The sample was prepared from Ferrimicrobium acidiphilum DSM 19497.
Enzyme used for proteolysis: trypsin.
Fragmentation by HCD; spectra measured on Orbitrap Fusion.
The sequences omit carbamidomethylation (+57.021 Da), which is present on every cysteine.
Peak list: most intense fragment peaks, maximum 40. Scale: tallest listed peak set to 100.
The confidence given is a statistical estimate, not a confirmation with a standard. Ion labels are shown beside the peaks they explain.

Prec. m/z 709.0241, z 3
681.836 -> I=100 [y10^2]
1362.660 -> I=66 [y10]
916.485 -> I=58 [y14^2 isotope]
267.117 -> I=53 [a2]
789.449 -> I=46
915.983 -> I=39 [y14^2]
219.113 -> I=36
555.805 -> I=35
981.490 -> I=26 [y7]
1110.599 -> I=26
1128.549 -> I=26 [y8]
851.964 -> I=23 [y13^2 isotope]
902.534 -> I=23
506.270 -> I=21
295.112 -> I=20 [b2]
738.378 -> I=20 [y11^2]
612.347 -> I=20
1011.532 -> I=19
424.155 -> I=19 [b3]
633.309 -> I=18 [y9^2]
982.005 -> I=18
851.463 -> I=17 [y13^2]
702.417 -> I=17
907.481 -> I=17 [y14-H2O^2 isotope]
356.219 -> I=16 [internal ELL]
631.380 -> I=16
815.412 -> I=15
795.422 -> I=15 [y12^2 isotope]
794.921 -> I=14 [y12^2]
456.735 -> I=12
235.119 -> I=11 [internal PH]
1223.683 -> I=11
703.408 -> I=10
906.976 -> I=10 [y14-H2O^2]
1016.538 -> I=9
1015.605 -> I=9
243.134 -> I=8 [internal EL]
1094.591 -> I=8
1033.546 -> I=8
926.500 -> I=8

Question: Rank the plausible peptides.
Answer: YMELLIPHFYEYHTLR
P(correct): 99%

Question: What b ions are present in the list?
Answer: b2 and b3.

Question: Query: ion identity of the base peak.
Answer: The peak at m/z 681.836 is y10^2: the last 10 residues (PHFYEYHTLR), charge 2+.

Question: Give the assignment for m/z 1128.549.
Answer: m/z 1128.549 corresponds to y8, i.e. the last 8 residues (FYEYHTLR), charge 1+.